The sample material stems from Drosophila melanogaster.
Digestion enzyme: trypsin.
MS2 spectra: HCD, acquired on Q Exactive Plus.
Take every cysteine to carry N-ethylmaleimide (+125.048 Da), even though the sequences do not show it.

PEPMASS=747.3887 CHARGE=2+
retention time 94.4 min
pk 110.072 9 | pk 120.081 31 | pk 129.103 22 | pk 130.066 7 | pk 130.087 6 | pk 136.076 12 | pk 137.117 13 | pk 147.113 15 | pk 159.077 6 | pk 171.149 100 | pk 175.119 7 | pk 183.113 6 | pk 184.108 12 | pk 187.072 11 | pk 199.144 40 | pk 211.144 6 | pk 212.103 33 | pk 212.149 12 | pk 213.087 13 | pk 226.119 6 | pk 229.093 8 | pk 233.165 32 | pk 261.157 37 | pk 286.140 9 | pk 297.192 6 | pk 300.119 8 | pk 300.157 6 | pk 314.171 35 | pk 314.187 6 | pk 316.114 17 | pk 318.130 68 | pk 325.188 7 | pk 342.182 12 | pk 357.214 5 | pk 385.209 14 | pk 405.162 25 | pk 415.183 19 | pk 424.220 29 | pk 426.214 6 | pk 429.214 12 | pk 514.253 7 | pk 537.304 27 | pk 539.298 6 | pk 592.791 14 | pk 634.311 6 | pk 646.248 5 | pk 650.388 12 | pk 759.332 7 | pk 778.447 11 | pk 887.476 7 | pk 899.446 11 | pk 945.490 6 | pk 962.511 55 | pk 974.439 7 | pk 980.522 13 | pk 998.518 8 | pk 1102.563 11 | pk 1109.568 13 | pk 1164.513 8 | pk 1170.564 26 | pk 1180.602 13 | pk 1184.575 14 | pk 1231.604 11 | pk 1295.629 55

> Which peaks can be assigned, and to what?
[(147.113, "y1 +K"), (261.157, "y2 +N"), (424.220, "y3 +Y"), (537.304, "y4 +L"), (650.388, "y5 +I"), (778.447, "y6 +Q"), (980.522, "y7 +W[+15.9949]"), (1109.568, "y8 +E"), (1180.602, "y9 +A"), (1295.629, "y10 +D"), (199.144, "b2 +VV"), (314.171, "b3 +D"), (385.209, "b4 +A"), (514.253, "b5 +E"), (129.103, "y1-18"), (130.087, "y1-17"), (171.149, "a2"), (357.214, "a4"), (159.077, "internal DA-28"), (187.072, "internal DA"), (286.140, "internal VDA"), (316.114, "internal DAE"), (415.183, "internal VDAE"), (136.076, "Y immonium")]

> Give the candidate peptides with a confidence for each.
{"VVDAEW[+15.9949]QILYNK": 0.90}

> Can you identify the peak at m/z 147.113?
The peak at m/z 147.113 is the ion y1, which here means the last residue (K), charge 1+.

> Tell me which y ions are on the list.
y1, y2, y3, y4, y5, y6, y7, y8, y9 and y10.

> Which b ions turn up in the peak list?
b2, b3, b4 and b5.